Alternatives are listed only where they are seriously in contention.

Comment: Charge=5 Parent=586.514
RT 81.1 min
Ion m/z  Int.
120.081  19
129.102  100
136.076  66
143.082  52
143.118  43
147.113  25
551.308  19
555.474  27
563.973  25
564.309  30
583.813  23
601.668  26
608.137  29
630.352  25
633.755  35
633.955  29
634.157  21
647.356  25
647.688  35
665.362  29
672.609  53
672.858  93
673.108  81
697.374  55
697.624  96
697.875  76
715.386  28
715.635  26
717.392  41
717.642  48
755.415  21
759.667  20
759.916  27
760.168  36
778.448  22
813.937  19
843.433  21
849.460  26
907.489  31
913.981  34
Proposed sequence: AAVFRQQSTLEAGQRQIHEIYNQIK - high, 90%
Modifications: none
Formula: C128H206N40O39
Protein: Succinate dehydrogenase [ubiquinone] flavoprotein subunit, mitochondrial (LOC113493067, A0A7E5VEH7)
Organism: Trichoplusia ni
Peptide ends: one end was not made by the enzyme
Order not fixed by the main ion series: V3-T9, G13-H18, Y21-I24
Matched peaks: 129.102 -> y1-H2O; 136.076 -> Imm-Y; 143.082 -> b2; 647.688 -> y16+++ iso1; 913.981 -> y15++; 907.489 -> y7; 665.362 -> y5; 849.460 -> y14++; 647.356 -> y16+++; 147.113 -> y1; 778.448 -> y6; 120.081 -> Imm-F; 813.937 -> y13++

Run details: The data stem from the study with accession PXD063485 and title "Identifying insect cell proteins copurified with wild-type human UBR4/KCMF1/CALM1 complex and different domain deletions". Taxonomy: Trichoplusia ni. Recorded for this sample: strain: High Five cells; material: purified recombinant human UBR4/KCMF1/CALM1 complex with copurified insect proteins; extract: HisTrap affinity and size-exclusion purification. The digestion used Asp-N. The mass spectrometer used was Orbitrap Exploris 480, with HCD as the fragmentation method.